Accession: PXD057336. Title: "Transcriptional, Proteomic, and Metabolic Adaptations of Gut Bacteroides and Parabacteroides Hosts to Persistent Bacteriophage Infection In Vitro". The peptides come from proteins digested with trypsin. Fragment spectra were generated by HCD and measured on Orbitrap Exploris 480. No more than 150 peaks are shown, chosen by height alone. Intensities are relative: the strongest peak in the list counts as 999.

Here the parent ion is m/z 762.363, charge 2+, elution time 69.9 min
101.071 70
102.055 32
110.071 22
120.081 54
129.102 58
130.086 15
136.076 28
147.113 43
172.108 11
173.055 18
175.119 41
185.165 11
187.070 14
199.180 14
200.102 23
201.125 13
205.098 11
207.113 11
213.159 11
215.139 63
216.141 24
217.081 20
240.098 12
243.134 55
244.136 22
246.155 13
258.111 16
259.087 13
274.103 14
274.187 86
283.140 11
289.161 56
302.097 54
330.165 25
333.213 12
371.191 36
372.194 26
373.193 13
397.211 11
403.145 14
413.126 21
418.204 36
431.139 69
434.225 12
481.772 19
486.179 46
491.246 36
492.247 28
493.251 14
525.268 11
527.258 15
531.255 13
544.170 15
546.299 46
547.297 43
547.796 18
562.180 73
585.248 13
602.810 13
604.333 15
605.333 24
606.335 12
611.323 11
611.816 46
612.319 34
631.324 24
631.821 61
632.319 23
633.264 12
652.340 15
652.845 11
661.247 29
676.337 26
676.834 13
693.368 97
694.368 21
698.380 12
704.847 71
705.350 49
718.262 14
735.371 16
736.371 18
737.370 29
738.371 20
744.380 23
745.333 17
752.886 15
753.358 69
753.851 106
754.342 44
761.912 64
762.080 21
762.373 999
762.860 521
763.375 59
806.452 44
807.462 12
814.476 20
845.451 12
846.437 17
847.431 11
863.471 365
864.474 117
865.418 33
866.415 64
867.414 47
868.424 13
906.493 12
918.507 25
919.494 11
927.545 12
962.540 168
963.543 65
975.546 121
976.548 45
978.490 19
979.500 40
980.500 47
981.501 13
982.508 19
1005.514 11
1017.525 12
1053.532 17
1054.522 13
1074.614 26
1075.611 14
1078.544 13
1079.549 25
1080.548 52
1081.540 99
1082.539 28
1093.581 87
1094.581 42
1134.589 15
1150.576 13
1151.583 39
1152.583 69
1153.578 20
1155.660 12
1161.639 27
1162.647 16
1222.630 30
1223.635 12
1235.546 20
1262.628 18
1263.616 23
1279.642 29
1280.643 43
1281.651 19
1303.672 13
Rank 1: N[+0.9840]GEEMVGLFKENR
Match confidence: 99%
Modifications: deamidation on N1
Formula: C64H102N18O23S
Monoisotopic mass: 1522.7086 Da
Explained intensity: 32%
Backbone bonds with an ion: 12 of 12
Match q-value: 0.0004
Precursor neutral mass: 1522.711 Da
Order not shown by the fragments: none
Assignments:
imm(E)	102.055
imm(F)	120.081
b2	173.055
y1	175.119
int GE	187.070
a3	274.103
y2	289.161
b3	302.097
a4	403.145
b4-H2O	413.126
y3	418.204
b4	431.139
y8++	481.772
b5-H2O	544.170
y4	546.299
b5	562.180
y10-H2O++	602.810
y10++	611.816
y10++ isotope	612.319
b6	661.247
y11++	676.337
y11++ isotope	676.834
y5	693.368
y5 isotope	694.368
y12++	704.847
y12++ isotope	705.350
p-H2O++	753.358
p-NH3++	753.851
y6	806.452
y6 isotope	807.462
y7-NH3	846.437
y7	863.471
y7 isotope	864.474
y8	962.540
y8 isotope	963.543
y9	1093.581
y9 isotope	1094.581
y10	1222.630
y10 isotope	1223.635